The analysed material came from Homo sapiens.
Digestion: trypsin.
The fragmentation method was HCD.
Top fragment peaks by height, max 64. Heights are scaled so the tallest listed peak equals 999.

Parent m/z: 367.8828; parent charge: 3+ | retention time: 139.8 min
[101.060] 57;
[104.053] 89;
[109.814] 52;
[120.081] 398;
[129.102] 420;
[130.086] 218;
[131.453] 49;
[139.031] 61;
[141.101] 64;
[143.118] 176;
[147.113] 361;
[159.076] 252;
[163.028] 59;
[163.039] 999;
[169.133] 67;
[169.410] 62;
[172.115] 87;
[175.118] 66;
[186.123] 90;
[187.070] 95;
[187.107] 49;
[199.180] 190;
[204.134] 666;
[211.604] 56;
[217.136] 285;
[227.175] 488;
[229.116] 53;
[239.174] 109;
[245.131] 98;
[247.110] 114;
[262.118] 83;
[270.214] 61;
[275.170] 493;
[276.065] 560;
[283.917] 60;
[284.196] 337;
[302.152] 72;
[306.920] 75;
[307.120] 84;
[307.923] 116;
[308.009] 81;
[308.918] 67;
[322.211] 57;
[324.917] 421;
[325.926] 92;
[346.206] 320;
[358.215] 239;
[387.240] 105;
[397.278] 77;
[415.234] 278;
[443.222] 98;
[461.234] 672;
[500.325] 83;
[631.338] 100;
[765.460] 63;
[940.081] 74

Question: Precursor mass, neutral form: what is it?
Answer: It comes to 1100.627 Da, via (m/z − 1.00728) × 3.

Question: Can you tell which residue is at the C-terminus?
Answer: K = lysine.

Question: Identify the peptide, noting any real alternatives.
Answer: ILMLGLDAAGK, high, 99%

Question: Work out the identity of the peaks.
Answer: 147.113 = y1, 204.134 = y2, 275.170 = y3, 346.206 = y4, 461.234 = y5, 631.338 = y7, 227.175 = b2, 358.215 = b3, 129.102 = y1-H2O, 130.086 = y1-NH3, 186.123 = y2-H2O, 187.107 = y2-NH3, 443.222 = y5-H2O, 199.180 = a2, 284.196 = internal LGL, 302.152 = internal MLG, 415.234 = internal LMLG, 104.053 = immonium M

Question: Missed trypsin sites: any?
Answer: The peptide contains none.